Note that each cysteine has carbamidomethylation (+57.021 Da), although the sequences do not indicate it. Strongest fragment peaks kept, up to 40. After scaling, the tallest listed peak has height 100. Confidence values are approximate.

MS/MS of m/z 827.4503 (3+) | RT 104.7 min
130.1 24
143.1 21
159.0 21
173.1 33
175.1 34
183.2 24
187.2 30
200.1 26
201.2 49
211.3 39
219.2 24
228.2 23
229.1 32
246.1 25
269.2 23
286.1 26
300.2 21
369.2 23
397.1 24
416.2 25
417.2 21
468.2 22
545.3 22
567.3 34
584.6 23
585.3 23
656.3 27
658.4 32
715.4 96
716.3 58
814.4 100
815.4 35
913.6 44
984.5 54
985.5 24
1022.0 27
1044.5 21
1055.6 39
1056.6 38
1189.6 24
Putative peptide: VSPLAVQM[+15.9949]IMPNGAAAVVGLELGAR
Match confidence: about even, 50%
Runners-up: VSPLAVQMIM[+15.9949]PNGAAAVVGLELGAR, about even, 50%
Positional isomers that this scan does not fully resolve.
Species: Mycolicibacterium smegmatis; Precursor neutral mass: 2479.329 Da
Matched peaks, assuming the first:
ion	m/z
a_2	159.0
y_1	175.1
b_2	187.2
y_2-H2O	228.2
y_2-NH3	229.1
y_2	246.1
y_3-NH3	286.1
a_4	369.2
b_4	397.1
y_4	416.2
b_5	468.2
y_5	545.3
b_6	567.3
y_6	658.4
y_7	715.4
y_7 isotope	716.3
y_8	814.4
y_8 isotope	815.4
y_9	913.6
y_10	984.5
y_10 isotope	985.5
y_11	1055.6

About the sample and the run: The specimen is from Mycolicibacterium smegmatis. Enzymatic digestion was performed using trypsin. The peptides were measured on Orbitrap Fusion. Fragment masses are of low resolution, good to about 0.5 m/z.